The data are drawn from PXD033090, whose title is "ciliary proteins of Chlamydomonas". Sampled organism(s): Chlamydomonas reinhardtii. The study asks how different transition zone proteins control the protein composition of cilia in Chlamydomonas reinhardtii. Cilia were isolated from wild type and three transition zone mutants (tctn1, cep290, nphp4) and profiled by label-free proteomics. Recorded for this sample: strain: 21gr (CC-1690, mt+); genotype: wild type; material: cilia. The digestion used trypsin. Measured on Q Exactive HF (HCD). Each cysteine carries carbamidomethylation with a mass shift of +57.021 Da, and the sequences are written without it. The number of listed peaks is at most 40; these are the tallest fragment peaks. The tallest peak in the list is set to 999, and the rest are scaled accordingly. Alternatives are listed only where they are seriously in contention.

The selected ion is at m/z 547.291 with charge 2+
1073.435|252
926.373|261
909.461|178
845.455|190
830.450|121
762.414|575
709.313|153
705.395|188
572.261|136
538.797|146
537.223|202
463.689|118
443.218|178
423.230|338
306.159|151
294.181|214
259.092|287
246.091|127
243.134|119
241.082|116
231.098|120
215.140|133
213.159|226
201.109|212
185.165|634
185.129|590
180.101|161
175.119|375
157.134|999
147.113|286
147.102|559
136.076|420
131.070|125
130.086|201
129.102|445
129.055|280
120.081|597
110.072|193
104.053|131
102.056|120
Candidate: ALM[Oxidation]GPTNVFK
Posterior probability: 0.99
Mods: oxidation on M3
Molecular formula: C49H80N12O14S
Bond coverage: 5 of 9
Observed mass: 1092.567 Da
Interpreted peaks:
mz,ion
104.053,imm M
120.081,imm F
129.102,y1-H2O
130.086,y1-NH3
147.113,y1
157.134,a2
185.129,b2
294.181,y2
705.395,y6
762.414,y7
845.455,y8-CH4SO